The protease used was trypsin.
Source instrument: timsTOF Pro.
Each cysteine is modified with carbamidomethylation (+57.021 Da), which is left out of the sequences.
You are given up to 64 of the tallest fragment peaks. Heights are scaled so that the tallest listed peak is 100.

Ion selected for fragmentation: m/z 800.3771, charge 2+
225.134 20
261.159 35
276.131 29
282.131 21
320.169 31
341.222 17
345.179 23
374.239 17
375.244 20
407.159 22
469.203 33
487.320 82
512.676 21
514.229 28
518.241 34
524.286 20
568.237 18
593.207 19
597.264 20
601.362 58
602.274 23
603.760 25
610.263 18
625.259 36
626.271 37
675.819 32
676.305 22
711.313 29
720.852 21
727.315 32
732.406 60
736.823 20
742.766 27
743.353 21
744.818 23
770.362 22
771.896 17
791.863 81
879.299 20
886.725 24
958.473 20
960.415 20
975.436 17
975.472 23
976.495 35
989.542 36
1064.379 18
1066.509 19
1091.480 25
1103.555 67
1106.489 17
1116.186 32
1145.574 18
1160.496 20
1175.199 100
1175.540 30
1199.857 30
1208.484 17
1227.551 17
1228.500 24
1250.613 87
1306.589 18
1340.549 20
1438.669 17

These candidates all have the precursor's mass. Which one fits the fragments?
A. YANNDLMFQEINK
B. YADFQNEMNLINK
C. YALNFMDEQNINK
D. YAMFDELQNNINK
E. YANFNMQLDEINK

B, namely YADFQNEMNLINK. For the b and y ions, the match counts are 2 for A, 8 for B, 2 for C, 2 for D and 3 for E.

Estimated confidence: 0.99
Assigned peaks: 1250.61 y10; 487.32 y4; 791.86 prec-NH3^2; 1103.56 y9; 732.41 y6; 601.36 y5; 625.26 b5; 261.16 y2; 597.26 a5; 958.47 y8-NH3; 374.24 y3; 1208.48 b10-H2O